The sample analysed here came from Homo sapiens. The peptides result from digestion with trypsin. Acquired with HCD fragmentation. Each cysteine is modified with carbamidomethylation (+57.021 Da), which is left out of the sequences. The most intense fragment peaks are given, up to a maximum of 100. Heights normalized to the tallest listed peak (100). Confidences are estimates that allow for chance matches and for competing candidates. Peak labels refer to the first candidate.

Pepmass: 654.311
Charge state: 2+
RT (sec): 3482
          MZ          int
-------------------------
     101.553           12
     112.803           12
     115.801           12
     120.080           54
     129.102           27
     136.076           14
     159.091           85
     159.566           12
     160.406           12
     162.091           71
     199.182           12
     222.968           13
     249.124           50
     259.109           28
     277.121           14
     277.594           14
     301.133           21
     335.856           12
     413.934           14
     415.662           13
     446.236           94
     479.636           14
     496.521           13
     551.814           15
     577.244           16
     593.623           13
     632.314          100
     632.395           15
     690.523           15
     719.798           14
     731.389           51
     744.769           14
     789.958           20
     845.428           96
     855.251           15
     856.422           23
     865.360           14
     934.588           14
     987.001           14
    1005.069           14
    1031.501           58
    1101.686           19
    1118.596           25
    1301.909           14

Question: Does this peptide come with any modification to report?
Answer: Yes. Present: acetylation on the N-terminus.

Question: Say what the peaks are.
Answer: 120.080 -> imm(F) | 159.091 -> imm(W) | 162.091 -> a1 | 249.124 -> a2 | 259.109 -> b2-H2O | 277.121 -> b2 | 301.133 -> internal WN | 446.236 -> y4 | 577.244 -> b4 | 632.314 -> y5 | 731.389 -> y6 | 845.428 -> y7 | 1031.501 -> y8

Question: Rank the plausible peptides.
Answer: (ac)-FSWNVWPSSR
Match confidence: confident, 99%

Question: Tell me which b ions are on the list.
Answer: b2 and b4.